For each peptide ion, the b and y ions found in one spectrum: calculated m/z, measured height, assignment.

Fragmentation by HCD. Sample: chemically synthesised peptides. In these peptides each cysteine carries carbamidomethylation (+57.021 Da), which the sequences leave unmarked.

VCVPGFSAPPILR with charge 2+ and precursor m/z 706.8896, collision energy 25
175.119 1 y1
260.106 40 b2
359.175 28 b3
527.806 43 y10^2
577.340 19 y11^2
595.393 13 y5
660.317 5 b6
666.430 5 y6
753.462 11 y7
818.387 1 b8
900.530 3 y8
957.552 5 y9
1054.604 100 y10
1153.673 9 y11

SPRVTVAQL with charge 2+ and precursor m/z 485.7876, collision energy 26
132.102 19 y1
260.160 15 y2
271.158 1 b5^2
320.692 6 b6^2
331.198 5 y3
341.193 2 b3
356.211 27 b7^2
420.240 19 b8^2
440.262 3 b4
541.309 16 b5
640.378 81 b6
711.415 100 b7
839.473 50 b8

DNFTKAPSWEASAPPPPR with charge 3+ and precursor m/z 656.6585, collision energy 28
230.077 14 b2
233.642 4 y4^2
282.169 37 y5^2
369.224 5 y3
377.146 5 b3
466.277 16 y4
478.193 3 b4
524.248 2 b9^2
563.330 100 y5
588.770 6 b10^2
606.288 2 b5
624.288 4 b11^2
634.367 6 y6
667.804 2 b12^2
677.325 7 b6
721.399 13 y7
792.436 8 y8
796.415 1 y15^2
800.376 2 b15^2
861.410 4 b8
869.949 1 y16^2
1047.489 7 b9
1176.532 2 b10
1405.638 2 b13

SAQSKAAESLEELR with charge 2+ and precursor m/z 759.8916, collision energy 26
159.076 2 b2
175.119 10 y1
287.135 13 b3
288.203 17 y2
374.167 20 b4
417.246 10 y3
502.262 11 b5
546.288 5 y4
573.299 29 b6
616.828 18 y11^2
644.336 16 b7
659.372 8 y5
672.836 5 b13^2
680.857 22 y12^2
716.376 4 y13^2
746.404 25 y6
773.379 9 b8
860.411 3 b9
875.447 25 y7
946.484 52 y8
1017.521 100 y9
1102.537 3 b11
1145.616 17 y10
1231.580 9 b12
1232.648 26 y11

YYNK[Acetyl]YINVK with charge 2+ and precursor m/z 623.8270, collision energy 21
147.113 11 y1
246.181 7 y2
327.134 42 b2
360.224 22 y3
441.177 10 b3
460.764 34 y7^2
473.308 16 y4
542.295 28 y8^2
611.282 20 b4
636.372 35 y5
774.346 11 b5
806.477 23 y6
887.430 10 b6
920.520 100 y7
1001.473 2 b7
1083.583 12 y8
1100.541 9 b8

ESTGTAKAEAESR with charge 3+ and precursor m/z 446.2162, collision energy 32
217.082 6 b2
262.151 4 y2
391.194 23 y3
395.706 42 y7^2
431.225 31 y8^2
462.231 33 y4
481.749 26 y9^2
510.259 71 y10^2
560.783 31 y11^2
591.273 48 y5
604.299 14 y12^2
662.310 100 y6
790.405 21 y7
861.442 9 y8
962.490 2 y9
1019.512 2 y10

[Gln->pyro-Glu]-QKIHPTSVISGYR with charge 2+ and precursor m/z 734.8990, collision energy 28
175.119 3 y1
240.134 3 b2
353.218 3 b3
395.204 1 y3
482.236 3 y4
490.277 67 b4
558.793 24 y10^2
587.330 2 b5
595.320 3 y5
615.336 3 y11^2
688.378 1 b6
694.388 2 y6
775.410 1 b7
781.420 5 y7
874.478 2 b8
882.468 6 y8
979.521 100 y9
987.562 2 b9
1116.580 5 y10
1294.679 1 b12

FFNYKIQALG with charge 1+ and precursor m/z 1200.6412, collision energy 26
295.144 8 b2
409.187 42 b3
572.250 29 b4
629.398 15 y6
700.345 24 b5
792.461 7 y7
813.429 100 b6
906.504 6 y8
941.488 48 b7
1012.525 69 b8
1125.609 79 b9